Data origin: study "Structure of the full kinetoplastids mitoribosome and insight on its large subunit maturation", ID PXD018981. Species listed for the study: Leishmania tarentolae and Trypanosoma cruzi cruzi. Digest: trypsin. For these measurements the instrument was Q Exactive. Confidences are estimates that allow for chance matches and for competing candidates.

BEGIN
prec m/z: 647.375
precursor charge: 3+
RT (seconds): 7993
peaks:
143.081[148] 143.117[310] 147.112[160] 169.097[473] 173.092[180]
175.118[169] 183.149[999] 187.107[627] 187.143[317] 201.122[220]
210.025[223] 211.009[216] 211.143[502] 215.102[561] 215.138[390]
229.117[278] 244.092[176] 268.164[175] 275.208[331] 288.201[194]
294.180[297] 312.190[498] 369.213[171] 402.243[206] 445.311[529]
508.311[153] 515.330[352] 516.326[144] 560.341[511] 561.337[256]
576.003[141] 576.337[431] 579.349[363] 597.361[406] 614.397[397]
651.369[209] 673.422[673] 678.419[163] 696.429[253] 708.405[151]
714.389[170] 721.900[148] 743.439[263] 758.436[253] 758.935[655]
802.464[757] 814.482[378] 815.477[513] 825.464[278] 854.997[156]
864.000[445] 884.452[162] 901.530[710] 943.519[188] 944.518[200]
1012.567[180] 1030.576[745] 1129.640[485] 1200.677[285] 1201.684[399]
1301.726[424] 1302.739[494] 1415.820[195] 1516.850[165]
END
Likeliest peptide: VDPLTLTAVEVEIDGIKK
Certainty: good
Modified residues: none
Formula: C87H150N20O29
Matched intensity: 46%
Precursor neutral mass: 1939.103 Da
Residues the ladder does not order: V1-D2, P3-L4, T5-L6, G15-I16
Ions assigned: 147.11 y1; 187.11 a2; 215.10 b2; 275.21 y2; 294.18 internal PLT-18; 312.19 internal PLT; 445.31 y4; 560.34 y5; 576.00 y16^3; 597.36 internal PLTLTA; 651.37 y12^2; 673.42 y6; 758.44 y14^2; 802.46 y7; 855.00 y16-17^2; 901.53 y8; 1012.57 y9-18; 1030.58 y9; 1129.64 y10; 1200.68 y11; 1201.68 y11 13C; 1301.73 y12; 1302.74 y12 13C